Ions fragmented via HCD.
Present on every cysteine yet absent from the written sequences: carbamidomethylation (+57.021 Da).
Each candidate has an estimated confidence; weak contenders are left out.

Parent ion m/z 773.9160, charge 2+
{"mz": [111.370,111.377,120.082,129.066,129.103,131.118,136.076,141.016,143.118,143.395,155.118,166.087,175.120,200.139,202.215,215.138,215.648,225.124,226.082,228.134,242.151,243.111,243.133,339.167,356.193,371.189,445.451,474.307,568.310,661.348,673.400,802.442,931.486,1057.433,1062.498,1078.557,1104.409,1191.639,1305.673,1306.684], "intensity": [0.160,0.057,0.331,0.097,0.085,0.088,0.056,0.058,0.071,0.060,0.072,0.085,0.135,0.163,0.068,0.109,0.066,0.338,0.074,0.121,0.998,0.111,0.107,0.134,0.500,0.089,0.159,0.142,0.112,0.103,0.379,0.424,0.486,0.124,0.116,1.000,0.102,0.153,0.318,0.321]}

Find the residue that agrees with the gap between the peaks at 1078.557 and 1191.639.
The separation is 113.082, consistent with leucine or isoleucine (L/I) at residue mass 113.084.

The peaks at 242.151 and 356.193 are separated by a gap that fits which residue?
The two peaks differ by 114.042; this matches asparagine (N), residue mass 114.043.

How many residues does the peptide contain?
Peptide length = 13 residues.

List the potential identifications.
IQNIFEEAQSLVR
Probability correct: 99%

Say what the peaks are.
175.120 y1, 474.307 y4, 673.400 y6, 802.442 y7, 931.486 y8, 1078.557 y9, 1191.639 y10, 1305.673 y11, 242.151 b2, 356.193 b3, 225.124 b2-17, 339.167 b3-17, 200.139 int NI-28, 228.134 int NI, 243.111 int QN, 120.082 F immonium, 1306.684 y11 isotope

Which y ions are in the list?
y1, y4, y6, y7, y8, y9, y10 and y11.

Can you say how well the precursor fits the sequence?
By calculation the m/z is 773.9148, which means an error of +1.5 ppm.

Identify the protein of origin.
BAG family molecular chaperone regulator 5 (BAG5, Q9UL15), residues 94 to 106.

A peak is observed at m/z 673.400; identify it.
The peak at m/z 673.400 belongs to y6, i.e. the last 6 residues (AQSLVR), charge 1+.